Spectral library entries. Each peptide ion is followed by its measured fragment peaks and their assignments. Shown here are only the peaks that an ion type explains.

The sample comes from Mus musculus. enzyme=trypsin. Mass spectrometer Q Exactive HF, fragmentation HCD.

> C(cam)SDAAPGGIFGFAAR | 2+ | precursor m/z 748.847
120.081:314 [imm F]
133.043:112 [a1]
141.101:100 [internal-AP-CO]
143.118:126 [internal-GI-CO]
155.081:38 [internal-PG]
159.077:30 [internal-DA-CO]
169.097:90 [internal-AP]
171.112:51 [internal-GI]
175.118:239 [y1]
187.070:31 [internal-DA]
212.102:76 [internal-PGG]
220.073:58 [a2]
226.117:79 [internal-APG]
240.133:31 [internal-AAP]
248.070:120 [b2]
274.102:80 [internal-SDA]
345.084:87 [b3-H2O]
363.095:350 [b3]
434.135:139 [b4]
472.254:30 [internal-PGGIF]
668.345:63 [y6]
878.437:30 [y9-NH3]
879.438:31 [y9-NH3 13C]
895.473:89 [y9]
975.497:34 [y10-NH3]
992.527:999 [y10]
1063.573:141 [y11]
1134.591:31 [y12]
Assignment confidence: confident

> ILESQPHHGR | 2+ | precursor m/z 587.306
199.180:679 [a2]
216.096:110 [internal-SQ]
227.174:463 [b2]
232.138:142 [y2]
369.199:155 [y3]
603.312:999 [y5]
818.393:382 [y7]
947.436:557 [y8]
Assignment confidence: confident

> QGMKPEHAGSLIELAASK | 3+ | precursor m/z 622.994
129.102:999 [y1-H2O]
130.086:285 [y1-NH3]
147.112:423 [y1]
158.092:90 [a2]
168.076:112 [b2-H2O]
186.086:124 [b2]
216.097:91 [internal-AGS]
216.133:173 [y2-H2O]
234.145:368 [y2]
305.181:243 [y3]
376.220:197 [y4]
395.684:126 [b7-H2O²⁺]
396.180:271 [b7-NH3²⁺]
489.303:108 [y5]
503.229:100 [b10-H2O²⁺]
503.723:104 [b10-NH3²⁺]
559.772:142 [b11-H2O²⁺]
560.264:105 [b11-NH3²⁺]
617.317:147 [prec-NH3³⁺]
618.342:263 [y6]
654.289:126 [b6-NH3]
681.328:150 [b13-NH3²⁺]
731.429:202 [y7]
791.345:95 [b7-NH3]
988.574:185 [y10]
1059.598:135 [y11]
Assignment confidence: confident

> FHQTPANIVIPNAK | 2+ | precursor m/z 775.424
120.080:114 [imm F]
129.102:159 [y1-H2O]
130.085:58 [y1-NH3]
147.112:158 [y1]
212.102:168 [internal-PN]
218.149:163 [y2]
228.133:37 [internal-NI]
230.113:33 [internal-QT]
257.140:221 [a2]
266.122:40 [internal-HQ]
283.139:246 [internal-PAN]
285.133:999 [b2]
332.191:59 [y3]
396.225:142 [internal-PANI]
412.217:62 [y4-NH3]
413.192:342 [b3]
429.243:902 [y4]
495.290:122 [internal-PANIV]
514.240:155 [b4]
542.329:152 [y5]
641.403:34 [y6]
796.369:36 [b7]
1008.527:51 [b9]
1036.610:155 [y10]
1121.601:49 [b10]
1137.666:62 [y11]
1248.675:38 [y12-NH3]
Assignment confidence: confident

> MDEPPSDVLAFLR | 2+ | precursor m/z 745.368
120.081:999 [imm F]
158.093:87 [y1-NH3]
175.119:621 [y1]
219.080:150 [a2]
247.073:294 [b2]
288.201:349 [y2]
506.310:103 [y4]
509.287:217 [y9²⁺]
557.816:566 [y10²⁺]
619.391:182 [y5]
718.456:167 [y6]
833.475:97 [y7]
920.514:224 [y8]
1017.570:745 [y9]
1114.623:342 [y10]
Assignment confidence: confident